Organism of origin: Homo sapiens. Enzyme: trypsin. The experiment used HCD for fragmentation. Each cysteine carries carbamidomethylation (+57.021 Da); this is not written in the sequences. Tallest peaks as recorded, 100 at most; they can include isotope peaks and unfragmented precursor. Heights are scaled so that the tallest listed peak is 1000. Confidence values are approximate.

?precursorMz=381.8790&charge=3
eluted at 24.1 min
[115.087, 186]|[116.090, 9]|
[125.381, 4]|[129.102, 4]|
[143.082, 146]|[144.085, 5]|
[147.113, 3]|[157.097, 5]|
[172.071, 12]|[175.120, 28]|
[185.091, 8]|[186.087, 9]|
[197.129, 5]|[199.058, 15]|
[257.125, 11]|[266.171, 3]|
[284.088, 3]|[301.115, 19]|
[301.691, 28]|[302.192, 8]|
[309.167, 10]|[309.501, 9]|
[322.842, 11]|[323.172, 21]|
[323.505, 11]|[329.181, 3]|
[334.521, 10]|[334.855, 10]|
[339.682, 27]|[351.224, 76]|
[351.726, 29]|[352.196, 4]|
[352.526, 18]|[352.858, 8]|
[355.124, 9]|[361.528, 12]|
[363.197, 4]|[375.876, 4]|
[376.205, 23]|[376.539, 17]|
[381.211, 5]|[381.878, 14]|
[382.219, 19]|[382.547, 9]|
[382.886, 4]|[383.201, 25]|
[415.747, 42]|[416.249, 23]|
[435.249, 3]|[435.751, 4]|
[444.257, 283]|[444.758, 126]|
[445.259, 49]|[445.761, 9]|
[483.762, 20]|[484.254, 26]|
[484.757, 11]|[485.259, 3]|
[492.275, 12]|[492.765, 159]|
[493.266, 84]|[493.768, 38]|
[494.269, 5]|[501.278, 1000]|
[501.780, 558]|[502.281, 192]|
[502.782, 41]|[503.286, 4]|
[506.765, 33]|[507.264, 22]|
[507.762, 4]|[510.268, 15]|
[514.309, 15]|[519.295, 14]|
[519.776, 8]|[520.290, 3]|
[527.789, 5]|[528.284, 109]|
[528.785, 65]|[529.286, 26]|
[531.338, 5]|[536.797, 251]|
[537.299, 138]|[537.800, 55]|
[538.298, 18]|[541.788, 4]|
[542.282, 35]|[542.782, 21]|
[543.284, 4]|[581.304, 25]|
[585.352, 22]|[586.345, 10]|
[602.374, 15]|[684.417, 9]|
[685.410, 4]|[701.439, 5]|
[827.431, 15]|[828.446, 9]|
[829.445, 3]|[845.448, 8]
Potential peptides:
- AANGEVASLRR (confidence 99%)
Modified residues: none
Calculated monoisotopic mass: 1142.6156 Da
Precursor error: -0.4 ppm
Matched intensity: 88%
Backbone bonds with an ion: 8 of 10
Precursor neutral mass: 1142.615 Da
Residues whose order the peaks leave open: S8-R10
Matched peaks:
115.087 a2
116.090 a2 isotope
143.082 b2
144.085 b2 isotope
172.071 internal-NG
175.120 y1
186.087 internal-AN
257.125 b3
266.171 y4^2+
301.115 internal-NGE
301.691 y5^2+
302.192 y5^2+ isotope
334.521 y9^3+
334.855 y9^3+ isotope
351.224 y6^2+
351.726 y6^2+ isotope
375.876 precursor-18^3+
376.205 precursor-17^3+
376.539 precursor-17^3+ isotope
381.878 precursor^3+
415.747 y7^2+
416.249 y7^2+ isotope
435.249 y8-18^2+
444.257 y8^2+
444.758 y8^2+ isotope
445.259 y8^2+ 2nd isotope
445.761 y8^2+ 3rd isotope
492.275 y9-18^2+
492.765 y9-17^2+
493.266 y9-17^2+ isotope
493.768 y9-17^2+ 2nd isotope
494.269 y9-17^2+ 3rd isotope
501.278 y9^2+
501.780 y9^2+ isotope
502.281 y9^2+ 2nd isotope
502.782 y9^2+ 3rd isotope
514.309 y4-17
527.789 y10-18^2+
528.284 y10-17^2+
528.785 y10-17^2+ isotope
529.286 y10-17^2+ 2nd isotope
531.338 y4
536.797 y10^2+
537.299 y10^2+ isotope
537.800 y10^2+ 2nd isotope
538.298 y10^2+ 3rd isotope
585.352 y5-17
602.374 y5
684.417 y6-17
701.439 y6